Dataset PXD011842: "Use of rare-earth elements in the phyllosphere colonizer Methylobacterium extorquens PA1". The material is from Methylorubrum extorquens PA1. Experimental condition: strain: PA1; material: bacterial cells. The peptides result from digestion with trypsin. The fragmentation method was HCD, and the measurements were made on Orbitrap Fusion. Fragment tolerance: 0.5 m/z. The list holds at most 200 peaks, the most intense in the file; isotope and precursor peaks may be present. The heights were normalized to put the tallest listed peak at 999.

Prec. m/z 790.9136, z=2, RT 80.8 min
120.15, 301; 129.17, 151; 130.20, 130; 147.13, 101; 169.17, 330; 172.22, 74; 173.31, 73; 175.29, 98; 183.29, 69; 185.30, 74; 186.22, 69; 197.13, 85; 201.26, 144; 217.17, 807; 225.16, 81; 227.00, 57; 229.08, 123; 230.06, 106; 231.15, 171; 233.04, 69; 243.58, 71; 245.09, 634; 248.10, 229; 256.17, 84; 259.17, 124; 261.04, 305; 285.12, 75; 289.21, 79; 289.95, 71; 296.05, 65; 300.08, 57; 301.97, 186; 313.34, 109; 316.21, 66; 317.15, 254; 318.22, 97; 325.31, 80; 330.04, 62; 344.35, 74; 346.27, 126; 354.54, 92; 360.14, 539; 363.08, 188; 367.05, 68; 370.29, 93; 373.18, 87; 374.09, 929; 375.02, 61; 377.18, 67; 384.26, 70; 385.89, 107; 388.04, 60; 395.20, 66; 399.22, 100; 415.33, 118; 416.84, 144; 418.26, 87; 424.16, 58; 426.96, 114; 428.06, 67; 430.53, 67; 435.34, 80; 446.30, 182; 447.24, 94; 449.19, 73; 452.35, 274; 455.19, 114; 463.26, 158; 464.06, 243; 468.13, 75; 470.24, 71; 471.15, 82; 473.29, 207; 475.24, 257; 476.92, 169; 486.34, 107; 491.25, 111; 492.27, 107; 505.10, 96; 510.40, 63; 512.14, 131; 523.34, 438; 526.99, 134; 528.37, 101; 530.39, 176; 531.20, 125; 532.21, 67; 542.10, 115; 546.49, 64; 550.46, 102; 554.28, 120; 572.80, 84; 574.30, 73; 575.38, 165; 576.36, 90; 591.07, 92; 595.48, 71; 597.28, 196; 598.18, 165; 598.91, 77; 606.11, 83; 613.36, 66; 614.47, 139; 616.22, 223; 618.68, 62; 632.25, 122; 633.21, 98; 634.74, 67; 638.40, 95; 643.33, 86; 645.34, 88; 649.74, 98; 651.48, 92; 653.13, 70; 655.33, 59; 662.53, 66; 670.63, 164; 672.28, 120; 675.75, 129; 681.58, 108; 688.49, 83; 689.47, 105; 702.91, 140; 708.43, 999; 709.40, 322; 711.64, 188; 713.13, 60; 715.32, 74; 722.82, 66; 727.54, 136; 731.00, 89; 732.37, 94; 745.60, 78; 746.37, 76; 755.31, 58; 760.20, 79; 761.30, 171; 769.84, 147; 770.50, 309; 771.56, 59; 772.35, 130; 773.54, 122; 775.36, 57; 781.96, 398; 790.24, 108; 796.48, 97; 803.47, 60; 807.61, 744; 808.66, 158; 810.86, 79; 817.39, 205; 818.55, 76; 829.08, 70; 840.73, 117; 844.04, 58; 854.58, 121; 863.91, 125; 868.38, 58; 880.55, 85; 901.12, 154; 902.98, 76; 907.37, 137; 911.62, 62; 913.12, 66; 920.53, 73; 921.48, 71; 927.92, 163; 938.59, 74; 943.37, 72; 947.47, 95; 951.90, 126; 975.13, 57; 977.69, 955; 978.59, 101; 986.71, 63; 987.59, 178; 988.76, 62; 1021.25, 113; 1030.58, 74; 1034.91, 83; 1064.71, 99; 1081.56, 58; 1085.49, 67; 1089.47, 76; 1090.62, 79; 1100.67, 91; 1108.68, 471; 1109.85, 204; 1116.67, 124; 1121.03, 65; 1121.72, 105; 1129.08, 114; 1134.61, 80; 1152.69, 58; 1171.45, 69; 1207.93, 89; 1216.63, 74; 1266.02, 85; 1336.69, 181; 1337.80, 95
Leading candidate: IMEVMGLVGQAGFTK 99%
Molecular formula: C70H117N17O20S2 | Precursor error: +1.5 ppm | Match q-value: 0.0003 | Neutral mass: 1579.813 Da | Residues the ladder does not order: I1-M2
Fragment annotation:
m/z 120.15: F immonium
m/z 129.17: y(1)-H2O
m/z 147.13: y(1)
m/z 217.17: a(2)
m/z 245.09: b(2)
m/z 248.10: y(2)
m/z 346.27: a(3)
m/z 374.09: b(3)
m/z 375.02: b(3) iso1
m/z 395.20: y(3)
m/z 452.35: y(4)
m/z 455.19: b(4)-H2O
m/z 473.29: b(4)
m/z 523.34: y(5)
m/z 643.33: b(6)-H2O
m/z 651.48: y(6)
m/z 708.43: y(7)
m/z 709.40: y(7) iso1
m/z 781.96: parent-H2O^2
m/z 807.61: y(8)
m/z 808.66: y(8) iso1
m/z 920.53: y(9)
m/z 977.69: y(10)
m/z 978.59: y(10) iso1
m/z 1090.62: y(11)-H2O
m/z 1108.68: y(11)
m/z 1109.85: y(11) iso1
m/z 1336.69: y(13)
m/z 1337.80: y(13) iso1